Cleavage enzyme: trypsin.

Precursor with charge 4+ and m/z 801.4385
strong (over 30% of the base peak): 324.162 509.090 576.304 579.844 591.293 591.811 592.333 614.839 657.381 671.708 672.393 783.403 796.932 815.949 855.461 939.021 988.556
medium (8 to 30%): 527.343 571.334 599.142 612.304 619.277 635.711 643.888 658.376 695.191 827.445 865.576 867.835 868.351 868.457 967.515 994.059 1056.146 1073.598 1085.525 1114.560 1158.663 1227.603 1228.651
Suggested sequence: KPMTITQAENIVFVQTDKPIYKPGQTVR
Probability correct: 0.90
Other possibilities: -
Mods: none; Chemical formula: C144H236N38O42S; Error: +0.9 ppm; Matched intensity: 34%; Backbone bonds with an ion: 7 of 27; Neutral mass: 3201.725 Da; Order not shown by the fragments: K1-I5, T6-N10, F13-V14, Q15-D17, P19-R28
Marked peaks:
m/z 939.02: y16²⁺
m/z 988.56: y17²⁺
m/z 796.93: precursor-H2O⁴⁺
m/z 815.95: y14²⁺
m/z 783.40: b7-NH3
m/z 579.84: y10²⁺
m/z 643.89: y11²⁺
m/z 571.33: b5
m/z 1114.56: b10
m/z 1158.66: y10